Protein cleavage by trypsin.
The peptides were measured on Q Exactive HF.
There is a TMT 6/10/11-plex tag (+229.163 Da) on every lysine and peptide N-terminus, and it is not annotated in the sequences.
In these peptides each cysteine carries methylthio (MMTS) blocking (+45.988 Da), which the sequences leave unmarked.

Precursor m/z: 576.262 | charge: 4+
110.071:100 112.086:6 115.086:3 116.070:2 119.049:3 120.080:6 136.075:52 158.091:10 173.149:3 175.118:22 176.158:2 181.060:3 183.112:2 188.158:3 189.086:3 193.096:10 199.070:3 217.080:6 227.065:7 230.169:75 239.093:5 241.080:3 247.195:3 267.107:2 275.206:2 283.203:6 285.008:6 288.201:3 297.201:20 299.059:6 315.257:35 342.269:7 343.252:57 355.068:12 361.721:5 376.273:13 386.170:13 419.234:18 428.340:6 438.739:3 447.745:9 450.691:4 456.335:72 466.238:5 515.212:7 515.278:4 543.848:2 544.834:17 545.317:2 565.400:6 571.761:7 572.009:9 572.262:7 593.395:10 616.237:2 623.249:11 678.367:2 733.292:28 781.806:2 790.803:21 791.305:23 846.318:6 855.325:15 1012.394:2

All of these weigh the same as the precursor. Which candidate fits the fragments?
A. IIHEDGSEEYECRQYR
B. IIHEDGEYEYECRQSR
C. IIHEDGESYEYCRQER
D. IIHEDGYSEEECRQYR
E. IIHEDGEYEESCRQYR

Answer: D (IIHEDGYSEEECRQYR).

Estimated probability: 99%
What each peak is: 110.07 [imm H], 230.17 [tag ion], 456.34 [b2], 343.25 [b1], 136.08 [imm Y], 315.26 [a1], 733.29 [y11^2], 791.31 [y12^2+i], 175.12 [y1], 790.80 [y12^2], 297.20 [b3^2], 419.23 [b5^2], 855.33 [y13^2], 386.17 [y5^2], 623.25 [y9^2], 593.40 [b3], 158.09 [y1-17], 572.01 [precursor-17^4], 447.75 [b6^2], 572.26 [precursor-17^4+i], 515.21 [y7^2], 571.76 [precursor-18^4], 565.40 [a3], 846.32 [y13-18^2], 428.34 [a2], 217.08 [internal SE], 112.09 [imm R-17], 466.24 [y3], 361.72 [b4^2], 450.69 [y6^2], 189.09 [internal SE-28], 438.74 [b6-18^2], 199.07 [internal SE-18], 781.81 [y12-18^2], 616.24 [y14^3], 267.11 [internal HE], 1012.39 [y7-17]